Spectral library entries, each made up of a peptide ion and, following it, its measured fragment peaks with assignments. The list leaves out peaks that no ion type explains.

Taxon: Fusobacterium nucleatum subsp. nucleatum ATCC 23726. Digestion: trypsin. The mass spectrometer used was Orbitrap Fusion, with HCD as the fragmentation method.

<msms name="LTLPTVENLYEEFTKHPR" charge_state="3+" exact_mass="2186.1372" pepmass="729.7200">
<mz>930.471 1206.592 272.173 197.129 409.232 1043.527 215.140 187.144 914.488 310.213 881.946 638.370 831.420 781.888 785.442 620.650 1433.717 199.108 427.219 181.097 1319.681 1562.764 171.113 537.327 921.960 654.346 280.167 717.370 201.123 175.119 343.164 604.304 173.128 298.177 603.803 660.342 987.009 873.430 522.267 244.095</mz>
<intensity>100.0 92.1 81.3 79.9 69.5 68.2 50.5 46.9 42.6 40.0 39.3 38.1 37.7 33.8 32.9 29.8 29.2 28.0 27.2 26.8 25.3 24.2 24.1 23.9 22.1 20.9 19.9 17.6 12.2 11.9 11.1 10.6 10.6 10.4 10.2 9.8 9.3 9.1 8.5 7.4</intensity>
<ion>"y15^2+" "y9" "y2" "b2-H2O" "y3" "y8" "b2" "a2" "y7" "b3-H2O" "y14^2+" "y5" "y13^2+" "y12^2+" "y6" "y15^3+" "y11" "internal PT" "internal PTVE" "internal PT-H2O" "y10" "y12" "internal PT-CO" "y4" "y15-NH3^2+" "internal PTVENL" "internal PTV-H2O" "y11^2+" "internal TV" "y1" "internal VEN" "y9^2+ isotope" "internal TV-CO" "internal PTV" "y9^2+" "y10^2+" "y16^2+" "y14-NH3^2+" "y8^2+" "internal EN"</ion>
</msms>
Certainty: very high, 99%

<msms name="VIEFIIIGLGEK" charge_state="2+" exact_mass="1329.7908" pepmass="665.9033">
<mz>185.165 503.288 213.159 616.369 729.460 1118.636 989.619 842.544 342.197 333.172 390.206 489.276</mz>
<intensity>100.0 55.8 41.3 41.3 38.2 36.9 27.8 23.3 22.5 19.7 17.4 13.8</intensity>
<ion>"a2" "y5" "b2" "y6" "y7" "y10" "y9" "y8" "b3" "y3" "internal IEF" "b4"</ion>
</msms>
Certainty: very high, 99%

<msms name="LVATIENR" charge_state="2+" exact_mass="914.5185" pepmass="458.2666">
<mz>703.376 185.165 213.161 632.339 289.163 531.291 175.119 802.443 418.206 685.365 272.137 268.167 401.181 158.093 143.118 173.092 187.145 514.268 243.135 171.112 215.140 343.185 284.197 112.087 367.237 145.097 197.129 400.199 286.179</mz>
<intensity>100.0 81.6 27.5 23.7 22.4 13.5 12.2 11.5 10.9 10.7 9.5 5.1 4.7 3.6 3.3 3.2 2.8 2.6 2.2 2.1 2.0 2.0 1.9 1.8 1.8 1.6 1.5 1.3 1.2</intensity>
<ion>"y6" "a2" "b2" "y5" "y2" "y4" "y1" "y7" "y3" "y6-H2O" "y2-NH3" "internal ATI-H2O" "y3-NH3" "y1-NH3" "internal VA-CO" "internal AT" "internal TI-CO" "y4-NH3" "internal IE" "internal VA" "internal TI" "y6-H2O^2+" "b3" "imm(R-NH3)" "b4-H2O" "internal AT-CO" "internal TI-H2O" "y3-H2O" "internal ATI"</ion>
</msms>
Certainty: very high, 99%

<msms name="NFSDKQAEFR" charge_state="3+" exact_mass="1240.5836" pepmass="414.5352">
<mz>322.188 120.080 522.270 650.328 175.119 234.124 633.304 451.232 226.118 245.092 433.221 305.161 778.419 632.316 244.129 158.092 389.715 381.198 490.744 482.233 438.714 459.219</mz>
<intensity>100.0 92.4 80.9 65.7 57.5 43.4 42.6 37.8 23.9 20.2 19.7 14.9 13.5 13.2 12.9 11.8 11.7 9.5 9.0 8.6 7.6 5.9</intensity>
<ion>"y2" "imm(F)" "y4" "y5" "y1" "a2" "y5-NH3" "y3" "y3^2+" "b2-NH3" "y3-H2O" "y2-NH3" "y6" "y5-H2O" "internal DK" "y1-NH3" "y6^2+" "y6-NH3^2+" "y8^2+" "y8-NH3^2+" "y7-NH3^2+" "internal SDKQ"</ion>
</msms>
Certainty: very high, 99%

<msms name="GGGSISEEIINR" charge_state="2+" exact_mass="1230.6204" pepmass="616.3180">
<mz>860.448 241.093 773.417 644.375 259.104 973.532 515.331 402.247 344.193 289.162 175.119 354.177 173.128 172.071 346.126 843.428 231.109 459.210 842.437 272.135 115.050 201.123 243.134 183.113 385.220 356.217 372.186 755.404 441.208 145.060 217.083 127.050 184.071 1060.564 117.065 626.358 202.082</mz>
<intensity>100.0 21.5 21.3 19.4 17.7 15.4 14.1 12.9 9.8 9.0 7.4 6.7 6.4 5.8 5.5 5.4 5.4 5.0 4.9 4.0 3.7 3.2 3.1 2.8 2.7 2.6 2.5 2.4 2.3 2.2 2.0 1.8 1.8 1.8 1.6 1.6 1.5</intensity>
<ion>"y7" "b4-H2O" "y6" "y5" "b4" "y8" "y4" "y3" "a5" "y2" "y1" "b5-H2O" "internal SI-CO" "b3" "internal SEE" "y7-NH3" "a4" "internal ISEE" "y7-H2O" "y2-NH3" "b2" "internal SI" "internal EI" "internal SI-H2O" "y3-NH3" "internal EII" "b5" "y6-H2O" "b6-H2O" "internal GS" "internal SE" "internal GS-H2O" "internal GGS-H2O" "y9" "internal GS-CO" "y5-H2O" "internal GGS"</ion>
</msms>
Certainty: very high, 99%